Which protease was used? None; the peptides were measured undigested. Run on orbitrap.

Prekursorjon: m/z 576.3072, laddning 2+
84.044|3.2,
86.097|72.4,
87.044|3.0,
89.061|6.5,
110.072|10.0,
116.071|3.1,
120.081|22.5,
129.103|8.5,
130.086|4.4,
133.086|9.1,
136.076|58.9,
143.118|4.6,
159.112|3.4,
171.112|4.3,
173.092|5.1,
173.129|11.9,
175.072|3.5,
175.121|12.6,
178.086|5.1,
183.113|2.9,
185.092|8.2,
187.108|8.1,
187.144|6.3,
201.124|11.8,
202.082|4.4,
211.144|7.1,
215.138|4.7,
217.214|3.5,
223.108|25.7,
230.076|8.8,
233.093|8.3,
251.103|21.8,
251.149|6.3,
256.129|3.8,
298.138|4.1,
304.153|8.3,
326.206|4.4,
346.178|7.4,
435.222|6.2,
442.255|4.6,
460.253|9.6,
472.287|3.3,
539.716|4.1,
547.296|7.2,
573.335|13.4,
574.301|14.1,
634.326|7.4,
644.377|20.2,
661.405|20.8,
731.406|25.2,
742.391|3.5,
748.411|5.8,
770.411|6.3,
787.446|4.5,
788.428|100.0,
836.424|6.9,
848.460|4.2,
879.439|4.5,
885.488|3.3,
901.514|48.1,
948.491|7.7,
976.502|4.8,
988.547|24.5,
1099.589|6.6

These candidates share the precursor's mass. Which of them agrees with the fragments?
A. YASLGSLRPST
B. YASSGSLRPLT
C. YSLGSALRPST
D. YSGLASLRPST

The answer is YSLGSALRPST, option C. For the b and y ions, the match counts are 6 for A, 1 for B, 10 for C and 8 for D.

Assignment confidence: 99%
Ion assignments: {"immonium L/I": 86.097, "immonium Y": 136.076, "internal LG-28": 143.118, "internal LG": 171.112, "internal SL-28": 173.129, "internal SL-18": 183.113, "internal PS": 185.092, "internal SL": 201.124, "a2": 223.108, "b2-18": 233.093, "b2": 251.103, "y3": 304.153, "b3-18": 346.178, "y9-18^2": 442.255, "y4": 460.253, "y5": 573.335, "y6": 644.377, "y7": 731.406, "y8-18": 770.411, "y8": 788.428, "b8": 848.460, "y9": 901.514, "y10": 988.547}